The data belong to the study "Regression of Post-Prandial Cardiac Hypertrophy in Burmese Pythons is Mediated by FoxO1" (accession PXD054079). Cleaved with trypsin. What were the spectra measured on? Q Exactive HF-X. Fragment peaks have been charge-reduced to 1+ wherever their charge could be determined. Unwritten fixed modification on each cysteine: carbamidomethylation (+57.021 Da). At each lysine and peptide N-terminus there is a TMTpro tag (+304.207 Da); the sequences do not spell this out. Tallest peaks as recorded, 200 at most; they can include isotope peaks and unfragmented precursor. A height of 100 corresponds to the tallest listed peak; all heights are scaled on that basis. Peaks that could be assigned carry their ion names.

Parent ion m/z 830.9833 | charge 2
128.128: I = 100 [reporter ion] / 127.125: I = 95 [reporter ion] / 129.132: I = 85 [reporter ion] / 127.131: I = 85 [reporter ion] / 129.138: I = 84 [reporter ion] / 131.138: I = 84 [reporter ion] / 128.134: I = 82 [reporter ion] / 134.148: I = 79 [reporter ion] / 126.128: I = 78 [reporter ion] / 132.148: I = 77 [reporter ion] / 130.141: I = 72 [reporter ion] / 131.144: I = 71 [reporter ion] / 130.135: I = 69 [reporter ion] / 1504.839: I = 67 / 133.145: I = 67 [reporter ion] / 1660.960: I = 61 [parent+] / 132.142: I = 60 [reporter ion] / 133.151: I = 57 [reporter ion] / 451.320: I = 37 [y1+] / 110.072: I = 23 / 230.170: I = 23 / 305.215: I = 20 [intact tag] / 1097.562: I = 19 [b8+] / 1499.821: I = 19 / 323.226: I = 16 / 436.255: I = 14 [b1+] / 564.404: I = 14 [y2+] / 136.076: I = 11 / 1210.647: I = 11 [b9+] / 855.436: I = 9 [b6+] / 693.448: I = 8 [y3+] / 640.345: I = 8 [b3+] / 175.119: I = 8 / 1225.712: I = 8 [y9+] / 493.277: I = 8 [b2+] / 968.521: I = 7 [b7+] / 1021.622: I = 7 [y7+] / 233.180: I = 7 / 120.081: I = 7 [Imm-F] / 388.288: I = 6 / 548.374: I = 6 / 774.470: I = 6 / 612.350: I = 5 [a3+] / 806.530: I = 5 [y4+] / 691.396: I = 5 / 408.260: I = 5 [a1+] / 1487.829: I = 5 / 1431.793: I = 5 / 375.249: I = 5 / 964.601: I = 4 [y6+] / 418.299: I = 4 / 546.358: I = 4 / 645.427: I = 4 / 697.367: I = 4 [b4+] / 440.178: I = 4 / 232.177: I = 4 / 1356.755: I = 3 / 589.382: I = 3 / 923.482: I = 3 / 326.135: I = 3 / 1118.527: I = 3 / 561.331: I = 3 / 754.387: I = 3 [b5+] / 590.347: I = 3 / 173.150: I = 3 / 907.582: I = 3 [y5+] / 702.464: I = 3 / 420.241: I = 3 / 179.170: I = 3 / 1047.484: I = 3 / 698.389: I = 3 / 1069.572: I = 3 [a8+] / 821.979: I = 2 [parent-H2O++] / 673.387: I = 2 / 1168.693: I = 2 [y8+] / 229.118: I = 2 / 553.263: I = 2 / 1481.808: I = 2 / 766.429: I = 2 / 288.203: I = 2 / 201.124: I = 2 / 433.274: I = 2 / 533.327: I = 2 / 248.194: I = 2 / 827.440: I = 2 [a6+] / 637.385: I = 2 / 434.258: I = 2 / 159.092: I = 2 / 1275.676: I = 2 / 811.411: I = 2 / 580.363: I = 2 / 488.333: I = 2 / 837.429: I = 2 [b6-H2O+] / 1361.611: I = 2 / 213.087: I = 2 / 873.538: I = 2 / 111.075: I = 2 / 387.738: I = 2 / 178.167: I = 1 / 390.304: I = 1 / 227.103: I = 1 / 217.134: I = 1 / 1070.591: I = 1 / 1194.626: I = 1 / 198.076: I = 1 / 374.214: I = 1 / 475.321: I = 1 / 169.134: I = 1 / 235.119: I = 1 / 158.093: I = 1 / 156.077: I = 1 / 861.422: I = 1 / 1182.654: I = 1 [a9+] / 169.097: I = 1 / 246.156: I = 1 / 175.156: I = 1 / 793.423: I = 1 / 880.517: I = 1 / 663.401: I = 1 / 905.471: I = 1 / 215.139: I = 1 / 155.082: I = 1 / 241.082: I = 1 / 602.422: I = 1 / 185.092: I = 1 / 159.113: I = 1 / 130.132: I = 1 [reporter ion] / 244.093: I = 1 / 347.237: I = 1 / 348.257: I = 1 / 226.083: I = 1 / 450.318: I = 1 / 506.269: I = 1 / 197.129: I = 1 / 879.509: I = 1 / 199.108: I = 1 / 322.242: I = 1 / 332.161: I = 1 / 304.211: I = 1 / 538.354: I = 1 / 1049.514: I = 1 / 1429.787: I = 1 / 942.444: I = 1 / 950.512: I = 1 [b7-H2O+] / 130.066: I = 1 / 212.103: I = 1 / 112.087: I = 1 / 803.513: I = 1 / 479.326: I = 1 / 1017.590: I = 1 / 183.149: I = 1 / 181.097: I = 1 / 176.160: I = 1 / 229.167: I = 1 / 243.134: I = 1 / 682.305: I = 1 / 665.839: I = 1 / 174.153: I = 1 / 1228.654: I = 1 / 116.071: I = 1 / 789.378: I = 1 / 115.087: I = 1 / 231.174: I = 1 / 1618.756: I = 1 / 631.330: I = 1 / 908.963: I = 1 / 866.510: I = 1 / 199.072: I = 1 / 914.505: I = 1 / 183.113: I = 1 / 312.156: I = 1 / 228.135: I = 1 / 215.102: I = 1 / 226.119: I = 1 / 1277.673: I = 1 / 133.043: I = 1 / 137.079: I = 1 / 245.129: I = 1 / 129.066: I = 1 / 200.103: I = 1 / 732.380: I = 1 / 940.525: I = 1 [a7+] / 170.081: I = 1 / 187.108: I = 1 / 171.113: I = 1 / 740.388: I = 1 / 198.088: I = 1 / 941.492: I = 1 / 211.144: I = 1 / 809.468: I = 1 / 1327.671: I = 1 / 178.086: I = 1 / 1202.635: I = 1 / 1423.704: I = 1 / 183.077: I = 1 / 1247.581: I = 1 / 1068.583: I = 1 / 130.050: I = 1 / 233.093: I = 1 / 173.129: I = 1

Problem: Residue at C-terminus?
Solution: That is lysine (K).

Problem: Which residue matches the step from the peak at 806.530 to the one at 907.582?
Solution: The gap amounts to 101.052; the matching residue is threonine (T) at residue mass 101.048.

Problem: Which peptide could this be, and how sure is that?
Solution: MGFGGTLEIK (prob. 99%)

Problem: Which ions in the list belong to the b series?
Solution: b1, b2, b3, b4, b5, b6, b7, b8 and b9.

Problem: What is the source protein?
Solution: Protein transport protein SEC23 (LOC103061042, A0A9F2R2S9), residues 400 to 409.